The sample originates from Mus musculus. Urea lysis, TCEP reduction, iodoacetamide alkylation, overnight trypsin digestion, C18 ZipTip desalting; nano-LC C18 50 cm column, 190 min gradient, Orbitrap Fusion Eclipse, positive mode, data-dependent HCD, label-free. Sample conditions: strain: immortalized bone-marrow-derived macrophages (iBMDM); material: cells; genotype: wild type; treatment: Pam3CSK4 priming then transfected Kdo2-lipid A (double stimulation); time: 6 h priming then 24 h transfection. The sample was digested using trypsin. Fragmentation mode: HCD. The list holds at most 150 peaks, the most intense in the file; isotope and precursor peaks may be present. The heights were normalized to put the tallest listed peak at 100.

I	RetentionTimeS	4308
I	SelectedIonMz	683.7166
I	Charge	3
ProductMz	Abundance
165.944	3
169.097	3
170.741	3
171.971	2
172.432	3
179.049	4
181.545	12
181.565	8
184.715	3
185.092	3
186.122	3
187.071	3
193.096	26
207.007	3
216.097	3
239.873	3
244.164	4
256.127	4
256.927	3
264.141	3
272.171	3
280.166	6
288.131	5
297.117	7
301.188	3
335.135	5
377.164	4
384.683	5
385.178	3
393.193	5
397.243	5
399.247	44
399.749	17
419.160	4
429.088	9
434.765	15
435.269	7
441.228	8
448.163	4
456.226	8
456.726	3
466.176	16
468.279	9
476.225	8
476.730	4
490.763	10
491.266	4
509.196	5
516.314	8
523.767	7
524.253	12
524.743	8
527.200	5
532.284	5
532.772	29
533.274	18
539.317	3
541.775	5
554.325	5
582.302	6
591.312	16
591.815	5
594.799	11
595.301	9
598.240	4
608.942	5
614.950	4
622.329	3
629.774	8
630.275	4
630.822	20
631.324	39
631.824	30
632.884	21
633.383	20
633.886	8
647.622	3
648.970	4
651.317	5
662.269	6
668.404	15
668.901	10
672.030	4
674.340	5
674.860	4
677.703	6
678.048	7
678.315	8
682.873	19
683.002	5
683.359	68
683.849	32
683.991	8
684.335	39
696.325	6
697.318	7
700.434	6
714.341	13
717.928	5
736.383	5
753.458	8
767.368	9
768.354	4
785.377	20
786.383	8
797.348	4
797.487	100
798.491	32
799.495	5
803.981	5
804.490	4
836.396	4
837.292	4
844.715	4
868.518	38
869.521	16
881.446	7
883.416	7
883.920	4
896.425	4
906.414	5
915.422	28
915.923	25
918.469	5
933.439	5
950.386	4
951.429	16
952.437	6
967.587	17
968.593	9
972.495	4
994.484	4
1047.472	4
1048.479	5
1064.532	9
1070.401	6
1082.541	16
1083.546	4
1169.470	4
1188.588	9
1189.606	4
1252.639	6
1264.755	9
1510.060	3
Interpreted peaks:
244.164: y2
516.314: y4
700.434: y6
797.487: y7
399.247: y7^2
868.518: y8
434.765: y8^2
967.587: y9
1264.755: y12
632.884: y12^2
668.404: y13^2
717.928: y14^2
753.458: y15^2
803.981: y16^2
714.341: b7
785.377: b8
1082.541: b11
1252.639: b13
297.117: b3-NH3
527.200: b5-NH3
598.240: b6-NH3
696.325: b7-H2O
697.318: b7-NH3
767.368: b8-H2O
768.354: b8-NH3
1064.532: b11-H2O
677.703: p-H2O^3
678.048: p-NH3^3
169.097: internal-AP
185.092: internal-PS
256.127: internal-APS
397.243: internal-PSLV
468.279: internal-PSLVA
554.325: internal-PALSK[Carbamidomethyl]
399.749: y7^2+i
435.269: y8^2+i
633.383: y12^2+i
633.886: y12^2+2i
668.901: y13^2+i
786.383: b8+i
798.491: y7+i
799.495: y7+2i
869.521: y8+i
968.593: y9+i
1083.546: b11+i
Possible peptides:
1) QGQETAVAPSLVAPALSK[Carbamidomethyl]PK, moderate
2) QGQETAVAPSLVAPALSKPK[Carbamidomethyl], very low